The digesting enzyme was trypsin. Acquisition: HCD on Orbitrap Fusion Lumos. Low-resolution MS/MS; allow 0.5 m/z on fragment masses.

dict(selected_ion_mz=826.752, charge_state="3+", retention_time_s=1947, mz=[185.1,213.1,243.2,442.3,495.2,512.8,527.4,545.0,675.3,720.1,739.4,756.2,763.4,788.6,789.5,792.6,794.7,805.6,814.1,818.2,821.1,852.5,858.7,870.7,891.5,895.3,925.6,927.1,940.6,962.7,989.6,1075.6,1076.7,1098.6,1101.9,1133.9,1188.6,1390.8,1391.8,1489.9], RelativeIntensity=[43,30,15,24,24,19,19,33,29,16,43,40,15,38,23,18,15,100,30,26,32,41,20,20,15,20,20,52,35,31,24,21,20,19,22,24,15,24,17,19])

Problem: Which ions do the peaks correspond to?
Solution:
739.4 → y(6)+
852.5 → y(7)+
989.6 → y(8)+
495.2 → y(8)++
545.0 → y(9)++
794.7 → y(14)++
858.7 → y(15)++
927.1 → y(16)++
962.7 → y(17)++
1133.9 → y(20)++
756.2 → y(20)+++
213.1 → b(2)+
442.3 → b(4)+
763.4 → b(7)+
891.5 → b(8)+
1075.6 → b(10)+
1188.6 → b(11)+
1390.8 → b(13)+
1489.9 → b(14)+
814.1 → b(15)++
870.7 → b(16)++
185.1 → a(2)+
527.4 → a(5)+
821.1 → precursor-H2O+++
1391.8 → b(13)+ isotope

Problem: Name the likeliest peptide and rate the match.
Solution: LVNDLAHQLAISDVHLSM(+15.99)ENSR (prob. 99%)

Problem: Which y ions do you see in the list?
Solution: y6, y7, y8, y9, y14, y15, y16, y17 and y20.

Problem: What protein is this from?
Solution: Dystrophin-related protein 2 (Drp2, Q05AA6), residues 291 to 312 (other genes whose proteins hold it: 1).

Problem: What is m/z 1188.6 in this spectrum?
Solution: The signal at m/z 1188.6 corresponds to b(11)+, namely the first 11 residues (LVNDLAHQLAI), charge 1+.